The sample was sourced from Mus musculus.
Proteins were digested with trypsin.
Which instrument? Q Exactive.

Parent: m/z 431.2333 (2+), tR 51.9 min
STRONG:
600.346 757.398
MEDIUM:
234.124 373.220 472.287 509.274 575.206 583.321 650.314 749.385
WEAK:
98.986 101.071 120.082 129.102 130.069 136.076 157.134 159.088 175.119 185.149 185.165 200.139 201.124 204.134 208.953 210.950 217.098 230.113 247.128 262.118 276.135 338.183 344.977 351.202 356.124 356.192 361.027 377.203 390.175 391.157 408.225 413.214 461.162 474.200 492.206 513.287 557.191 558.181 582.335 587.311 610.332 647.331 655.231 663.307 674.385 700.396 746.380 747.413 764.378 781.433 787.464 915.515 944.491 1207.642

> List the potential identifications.
NFQVPTR
Probability correct: 0.98
Not ruled out: none

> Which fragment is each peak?
101.071 is imm. Q; 120.082 is imm. F; 175.119 is y1; 234.124 is a2; 262.118 is b2; 356.192 is y3-NH3; 373.220 is y3; 390.175 is b3; 472.287 is y4; 582.335 is y5-H2O; 583.321 is y5-NH3; 600.346 is y5; 747.413 is y6

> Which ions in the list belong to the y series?
y1, y3, y4, y5 and y6.

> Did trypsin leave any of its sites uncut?
Zero missed sites.

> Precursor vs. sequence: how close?
The calculated m/z is 431.2325, so the error is +1.9 ppm.

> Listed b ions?
b2 and b3.